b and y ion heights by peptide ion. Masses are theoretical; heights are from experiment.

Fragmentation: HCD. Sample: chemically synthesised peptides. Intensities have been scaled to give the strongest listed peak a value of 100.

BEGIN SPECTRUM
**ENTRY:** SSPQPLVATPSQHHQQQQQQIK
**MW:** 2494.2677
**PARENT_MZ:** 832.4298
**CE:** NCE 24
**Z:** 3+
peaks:
272.124, 1.00 [b3]
400.183, 9.00 [b4]
709.388, 3.00 [b7]
807.908, 12.00 [y13^2+]
858.432, 8.00 [y14^2+]
893.951, 21.00 [y15^2+]
943.485, 10.00 [y16^2+]
1000.027, 4.00 [y17^2+]
1048.553, 100.00 [y18^2+]
1112.583, 3.00 [y19^2+]
1161.109, 2.00 [y20^2+]
1614.810, 1.00 [y13]
END SPECTRUM

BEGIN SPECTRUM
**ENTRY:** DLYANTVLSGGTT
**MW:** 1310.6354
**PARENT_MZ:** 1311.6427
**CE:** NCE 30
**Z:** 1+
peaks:
229.118, 21.06 [b2]
392.182, 100.00 [b3]
463.219, 64.45 [b4]
535.272, 22.36 [y6]
577.262, 19.74 [b5]
634.341, 17.10 [y7]
678.309, 90.77 [b6]
777.378, 44.73 [b7]
END SPECTRUM

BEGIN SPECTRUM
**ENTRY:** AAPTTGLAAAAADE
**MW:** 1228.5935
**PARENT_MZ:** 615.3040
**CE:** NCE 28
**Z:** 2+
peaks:
143.081, 13.00 [b2]
148.060, 54.00 [y1]
240.134, 3.00 [b3]
263.087, 100.00 [y2]
334.124, 25.00 [y3]
341.182, 3.00 [b4]
405.162, 20.00 [y4]
476.199, 15.00 [y5]
499.251, 5.00 [b6]
547.236, 11.00 [y6]
612.335, 34.01 [b7]
618.273, 12.00 [y7]
683.372, 36.01 [b8]
731.357, 2.00 [y8]
754.409, 37.01 [b9]
788.378, 1.00 [y9]
825.446, 28.00 [b10]
889.426, 2.00 [y10]
896.484, 17.00 [b11]
967.521, 6.00 [b12]
1082.548, 2.00 [b13]
1087.527, 2.00 [y12]
END SPECTRUM

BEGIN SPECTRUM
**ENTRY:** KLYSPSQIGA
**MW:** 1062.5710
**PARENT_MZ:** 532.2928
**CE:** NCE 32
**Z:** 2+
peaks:
147.076, 48.00 [y2]
242.186, 3.00 [b2]
260.160, 14.00 [y3]
338.687, 4.00 [b6^2+]
388.219, 3.00 [y4]
402.716, 2.00 [b7^2+]
405.250, 12.00 [b3]
475.251, 2.00 [y5]
492.282, 20.00 [b4]
572.304, 6.00 [y6]
589.334, 2.00 [b5]
676.366, 14.00 [b6]
804.425, 100.00 [b7]
917.509, 21.00 [b8]
974.531, 3.00 [b9]
END SPECTRUM

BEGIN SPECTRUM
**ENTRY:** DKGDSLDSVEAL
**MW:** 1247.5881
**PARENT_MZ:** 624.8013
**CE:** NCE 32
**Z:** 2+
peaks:
132.102, 100.00 [y1]
203.139, 93.99 [y2]
244.129, 5.00 [b2]
301.151, 3.00 [b3]
332.182, 10.00 [y3]
366.164, 4.00 [b7^2+]
409.680, 14.00 [b8^2+]
416.178, 18.01 [b4]
459.214, 4.00 [b9^2+]
503.210, 9.00 [b5]
523.735, 5.00 [b10^2+]
616.294, 27.00 [b6]
731.321, 43.99 [b7]
818.353, 74.02 [b8]
917.421, 73.00 [b9]
1046.464, 89.01 [b10]
1117.501, 28.00 [b11]
END SPECTRUM

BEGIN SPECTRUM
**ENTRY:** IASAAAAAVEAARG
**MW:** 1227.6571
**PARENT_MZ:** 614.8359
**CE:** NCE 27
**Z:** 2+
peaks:
185.128, 35.01 [b2]
232.140, 6.00 [y2]
272.160, 28.00 [b3]
303.178, 6.00 [y3]
343.198, 11.00 [b4]
374.215, 15.00 [y4]
408.222, 3.00 [y9^2+]
414.235, 21.00 [b5]
443.741, 3.00 [y10^2+]
479.259, 2.00 [y11^2+]
485.272, 22.00 [b6]
503.257, 33.01 [y5]
522.775, 6.00 [y12^2+]
556.309, 16.00 [b7]
577.320, 12.00 [b13^2+]
602.326, 48.00 [y6]
627.346, 10.00 [b8]
673.363, 71.00 [y7]
726.414, 6.00 [b9]
744.400, 83.98 [y8]
815.437, 100.00 [y9]
855.457, 2.00 [b10]
886.474, 52.98 [y10]
957.511, 17.00 [y11]
1044.543, 52.00 [y12]
1115.580, 12.00 [y13]
END SPECTRUM

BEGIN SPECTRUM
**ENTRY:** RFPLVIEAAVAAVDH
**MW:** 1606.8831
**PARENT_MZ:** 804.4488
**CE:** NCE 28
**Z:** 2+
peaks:
156.077, 100.00 [y1]
271.104, 91.02 [y2]
304.177, 5.00 [b2]
370.172, 27.00 [y3]
428.258, 4.00 [b7^2+]
441.209, 21.00 [y4]
463.777, 17.00 [b8^2+]
499.295, 36.01 [b9^2+]
512.246, 24.00 [y5]
514.314, 2.00 [b4]
548.829, 34.01 [b10^2+]
584.348, 37.99 [b11^2+]
611.315, 5.00 [y6]
613.382, 5.00 [b5]
619.866, 15.00 [b12^2+]
652.864, 2.00 [y13^2+]
669.401, 4.00 [b13^2+]
682.352, 4.00 [y7]
726.466, 7.00 [b6]
726.914, 2.00 [b14^2+]
753.389, 6.00 [y8]
855.509, 9.00 [b7]
882.432, 4.00 [y9]
926.546, 6.00 [b8]
995.516, 4.00 [y10]
997.583, 18.99 [b9]
1094.584, 2.00 [y11]
1096.651, 22.00 [b10]
1167.688, 18.01 [b11]
1238.726, 30.00 [b12]
1304.721, 4.00 [y13]
1337.794, 54.00 [b13]
1451.789, 2.00 [y14]
1452.821, 72.02 [b14]
END SPECTRUM

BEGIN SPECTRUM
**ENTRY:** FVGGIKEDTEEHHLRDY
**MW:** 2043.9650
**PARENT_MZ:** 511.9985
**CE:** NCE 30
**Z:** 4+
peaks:
182.081, 3.00 [y1]
247.144, 7.00 [b2]
352.180, 5.00 [y5^2+]
420.709, 6.00 [y6^2+]
453.209, 2.00 [y3]
485.230, 3.00 [y7^2+]
524.574, 5.00 [y12^3+]
562.269, 1.00 [y13^3+]
566.293, 4.00 [y4]
581.276, 3.00 [y14^3+]
600.276, 100.00 [y9^2+]
633.306, 18.01 [y16^3+]
657.789, 3.00 [y10^2+]
703.352, 5.00 [y5]
722.310, 7.00 [y11^2+]
786.358, 5.00 [y12^2+]
END SPECTRUM

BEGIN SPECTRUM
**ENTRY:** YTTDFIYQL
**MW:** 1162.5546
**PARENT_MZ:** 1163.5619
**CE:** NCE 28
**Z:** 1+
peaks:
260.160, 28.00 [y2]
265.118, 24.00 [b2]
366.166, 4.00 [b3]
423.224, 34.01 [y3]
481.193, 77.98 [b4]
536.308, 5.00 [y4]
628.261, 100.00 [b5]
683.376, 4.00 [y5]
741.345, 91.99 [b6]
904.409, 31.01 [b7]
1032.467, 14.00 [b8]
END SPECTRUM

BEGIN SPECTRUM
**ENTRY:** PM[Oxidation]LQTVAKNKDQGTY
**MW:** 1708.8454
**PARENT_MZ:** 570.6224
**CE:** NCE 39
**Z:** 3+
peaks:
182.081, 85.01 [y1]
245.095, 100.00 [b2]
283.129, 21.00 [y2]
358.180, 41.99 [b3]
486.238, 33.01 [b4]
512.757, 1.00 [y9^2+]
564.316, 2.00 [b10^2+]
587.286, 17.00 [b5]
612.815, 2.00 [y11^2+]
686.354, 4.00 [b6]
711.331, 5.00 [y6]
733.386, 2.00 [y13^2+]
757.391, 3.00 [b7]
885.486, 2.00 [b8]
953.469, 5.00 [y8]
999.529, 1.00 [b9]
1024.506, 6.00 [y9]
1123.574, 1.00 [y10]
1224.622, 2.00 [y11]
END SPECTRUM

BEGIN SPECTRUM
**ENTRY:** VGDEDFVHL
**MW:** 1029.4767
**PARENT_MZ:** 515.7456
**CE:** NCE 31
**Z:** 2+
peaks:
132.102, 3.00 [y1]
157.097, 24.00 [b2]
269.161, 93.02 [y2]
272.124, 15.00 [b3]
368.229, 14.00 [y3]
516.194, 2.00 [b5]
630.325, 18.01 [y5]
663.262, 6.00 [b6]
759.367, 16.00 [y6]
874.394, 26.00 [y7]
931.416, 100.00 [y8]
END SPECTRUM

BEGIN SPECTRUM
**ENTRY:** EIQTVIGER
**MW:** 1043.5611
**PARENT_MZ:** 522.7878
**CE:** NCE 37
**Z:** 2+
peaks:
175.119, 38.99 [y1]
237.637, 1.00 [y4^2+]
243.134, 8.00 [b2]
304.162, 5.00 [y2]
361.183, 75.98 [y3]
371.193, 4.00 [b3]
472.240, 1.00 [b4]
474.267, 100.00 [y4]
573.336, 48.00 [y5]
674.383, 83.01 [y6]
802.442, 54.98 [y7]
END SPECTRUM

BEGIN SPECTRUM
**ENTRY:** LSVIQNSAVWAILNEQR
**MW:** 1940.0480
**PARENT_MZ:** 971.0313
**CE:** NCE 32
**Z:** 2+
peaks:
175.119, 9.00 [y1]
201.123, 11.00 [b2]
300.192, 31.01 [b3]
303.178, 17.00 [y2]
413.276, 12.00 [b4]
432.220, 11.00 [y3]
541.334, 6.00 [b5]
546.263, 36.01 [y4]
655.377, 5.00 [b6]
659.347, 58.01 [y5]
742.409, 5.00 [b7]
772.431, 35.01 [y6]
813.446, 5.00 [b8]
843.468, 56.98 [y7]
912.515, 5.00 [b9]
1029.548, 100.00 [y8]
1098.594, 3.00 [b10]
1128.616, 41.99 [y9]
1169.631, 4.00 [b11]
1199.653, 30.00 [y10]
1286.685, 26.00 [y11]
1400.728, 34.01 [y12]
1528.787, 20.00 [y13]
1641.871, 2.00 [y14]
END SPECTRUM

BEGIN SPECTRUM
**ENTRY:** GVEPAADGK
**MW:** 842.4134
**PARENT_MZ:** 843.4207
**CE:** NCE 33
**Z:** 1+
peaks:
147.113, 1.00 [y1]
157.097, 8.00 [b2]
204.134, 16.00 [y2]
286.140, 5.00 [b3]
319.161, 20.00 [y3]
383.193, 2.00 [b4]
390.198, 25.00 [y4]
454.230, 4.00 [b5]
461.235, 7.00 [y5]
525.267, 5.00 [b6]
558.288, 100.00 [y6]
640.294, 3.00 [b7]
687.331, 8.00 [y7]
697.315, 2.00 [b8]
END SPECTRUM